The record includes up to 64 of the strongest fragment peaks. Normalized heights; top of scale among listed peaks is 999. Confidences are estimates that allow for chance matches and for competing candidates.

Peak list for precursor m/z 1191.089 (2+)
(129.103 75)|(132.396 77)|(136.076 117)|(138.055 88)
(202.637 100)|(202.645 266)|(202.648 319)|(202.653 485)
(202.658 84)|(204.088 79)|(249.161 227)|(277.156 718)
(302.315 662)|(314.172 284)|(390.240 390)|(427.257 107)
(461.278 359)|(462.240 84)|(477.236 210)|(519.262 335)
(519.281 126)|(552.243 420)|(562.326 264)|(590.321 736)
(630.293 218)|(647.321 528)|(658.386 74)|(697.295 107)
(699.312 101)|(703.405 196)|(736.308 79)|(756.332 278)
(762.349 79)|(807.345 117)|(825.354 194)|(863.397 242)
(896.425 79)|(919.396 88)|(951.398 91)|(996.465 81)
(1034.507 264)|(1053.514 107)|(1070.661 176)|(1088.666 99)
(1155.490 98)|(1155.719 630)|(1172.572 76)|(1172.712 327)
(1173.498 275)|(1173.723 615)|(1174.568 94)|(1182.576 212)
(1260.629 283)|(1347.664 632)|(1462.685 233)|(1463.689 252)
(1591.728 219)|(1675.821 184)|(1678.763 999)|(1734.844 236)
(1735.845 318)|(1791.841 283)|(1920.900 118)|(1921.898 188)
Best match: YLLAEISEDSAPTKTDQGPSMK
ID confidence: very high, 99%
Calculated mass: 2380.1468 Da | Share of listed intensity explained: 59% | Backbone bonds with an ion: 14 of 21 | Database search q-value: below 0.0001 | Neutral mass: 2380.163 Da | Order not shown by the fragments: Y1-L2, A11-K14, P19-K22
Ion assignments:
mz,ion
129.103,y1-H2O+
136.076,Y immonium
249.161,a2+
277.156,b2+
314.172,internal-LAE
390.240,b3+
427.257,internal-LLAE
461.278,b4+
462.240,y4+
519.262,y5+
562.326,a5+
590.321,b5+
630.293,y6-NH3+
647.321,y6+
703.405,b6+
762.349,y7+
863.397,y8+
896.425,y17++
996.465,y19++
1034.507,b9+
1172.572,y11-NH3+
1174.568,b11-H2O+
1182.576,precursor-NH3++
1260.629,y12+
1347.664,y13+
1462.685,y14+
1463.689,y14+ iso1
1591.728,y15+
1678.763,y16+
1734.844,b16+
1735.845,b16+ iso1
1791.841,y17+
1920.900,y18+
1921.898,y18+ iso1

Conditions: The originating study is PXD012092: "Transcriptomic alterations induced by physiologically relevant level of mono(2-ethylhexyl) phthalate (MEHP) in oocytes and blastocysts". Organism of origin: Bos taurus. Conditions of this sample: material: in vitro matured oocytes (pool of 200). Protein cleavage by trypsin. The experiment used Q Exactive as its mass spectrometer.